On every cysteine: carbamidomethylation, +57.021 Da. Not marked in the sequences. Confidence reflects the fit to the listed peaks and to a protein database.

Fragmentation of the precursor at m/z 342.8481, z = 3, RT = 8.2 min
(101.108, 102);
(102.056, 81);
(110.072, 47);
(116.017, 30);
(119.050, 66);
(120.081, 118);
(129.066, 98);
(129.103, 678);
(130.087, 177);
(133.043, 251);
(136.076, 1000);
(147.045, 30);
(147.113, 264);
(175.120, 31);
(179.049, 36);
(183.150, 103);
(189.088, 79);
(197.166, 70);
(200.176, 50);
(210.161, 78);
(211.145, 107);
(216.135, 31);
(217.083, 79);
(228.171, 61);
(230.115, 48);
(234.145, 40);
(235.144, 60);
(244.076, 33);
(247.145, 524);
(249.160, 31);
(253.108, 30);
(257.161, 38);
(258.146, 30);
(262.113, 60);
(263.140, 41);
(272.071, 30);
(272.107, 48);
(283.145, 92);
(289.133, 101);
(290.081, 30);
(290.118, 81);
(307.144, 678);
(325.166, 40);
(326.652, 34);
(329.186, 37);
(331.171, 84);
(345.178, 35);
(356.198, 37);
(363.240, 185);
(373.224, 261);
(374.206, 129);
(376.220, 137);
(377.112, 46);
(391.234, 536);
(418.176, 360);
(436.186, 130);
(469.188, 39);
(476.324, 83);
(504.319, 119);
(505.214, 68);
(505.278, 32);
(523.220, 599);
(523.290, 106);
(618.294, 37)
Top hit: KVYLSECK - very high
Chemical formula: C45H75N11O14S; Calculated monoisotopic mass: 1025.5216 Da; Explained intensity: 77%; Bonds covered: 6 of 7; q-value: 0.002; Neutral mass: 1025.522 Da
Fragment assignments: 147.113 (y1), 307.144 (y2), 436.186 (y3), 523.220 (y4), 262.113 (y4++), 228.171 (b2), 391.234 (b3), 504.319 (b4), 129.103 (y1-H2O), 130.087 (y1-NH3), 289.133 (y2-H2O), 290.118 (y2-NH3), 418.176 (y3-H2O), 253.108 (y4-H2O++), 618.294 (y5-H2O), 210.161 (b2-H2O), 211.145 (b2-NH3), 373.224 (b3-H2O), 374.206 (b3-NH3), 101.108 (a1), 200.176 (a2), 363.240 (a3), 476.324 (a4), 189.088 (int SE-CO), 217.083 (int SE), 235.144 (int VY-CO), 263.140 (int VY), 272.071 (int EC-H2O), 290.081 (int EC), 376.220 (int VYL), 377.112 (int SEC), 102.056 (imm. E), 133.043 (imm. C(cam)), 136.076 (imm. Y)

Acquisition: Protease for the digest: trypsin. The measurements were made on Q Exactive Plus.